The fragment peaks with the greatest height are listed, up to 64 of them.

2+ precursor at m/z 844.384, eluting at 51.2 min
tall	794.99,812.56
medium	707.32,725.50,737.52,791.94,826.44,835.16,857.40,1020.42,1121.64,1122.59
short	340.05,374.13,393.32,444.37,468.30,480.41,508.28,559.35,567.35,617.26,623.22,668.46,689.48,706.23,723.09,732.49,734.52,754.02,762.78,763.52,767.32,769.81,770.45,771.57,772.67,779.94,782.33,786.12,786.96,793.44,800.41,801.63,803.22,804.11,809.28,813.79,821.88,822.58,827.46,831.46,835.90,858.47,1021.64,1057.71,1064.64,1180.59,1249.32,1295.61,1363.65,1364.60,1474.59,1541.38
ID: VPQNQTYSFDDM[+15.9949]VK (0.99)
Modifications: oxidation on M12; Elemental formula: C73H110N18O26S; Monoisotopic mass: 1686.7559 Da; Share of listed intensity explained: 44%; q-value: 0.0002; Species: Staphylococcus aureus; Residues the ladder does not order: P2-Q3, N4-Q5, M12-K14
Matched peaks: 393.32 y3, 508.28 y4, 567.35 b5, 623.22 y5, 668.46 b6, 737.52 y12-H2O²⁺, 770.45 y6, 771.57 y6 M+1, 786.12 y13-H2O²⁺, 794.99 y13²⁺, 831.46 b7, 835.16 precursor-H2O²⁺, 857.40 y7, 858.47 y7 M+1, 1020.42 y8, 1121.64 y9, 1122.59 y9 M+1, 1180.59 b10, 1295.61 b11, 1363.65 y11, 1364.60 y11 M+1, 1474.59 y12-NH3

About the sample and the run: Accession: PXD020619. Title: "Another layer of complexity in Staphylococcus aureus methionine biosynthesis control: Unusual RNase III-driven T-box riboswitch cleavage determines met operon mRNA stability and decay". The sample originates from Staphylococcus aureus subsp. aureus str. Newman. The sample: strain: Newman; material: cells; medium: chemically defined medium without methionine; treatment: methionine addition after methionine deprivation; dose: 10 mM methionine; time: 60 min after methionine addition; method: Orbitrap Elite, label-free. The digesting enzyme was trypsin. Ion dissociation was performed by CID. Fragment tolerance: 0.5 m/z.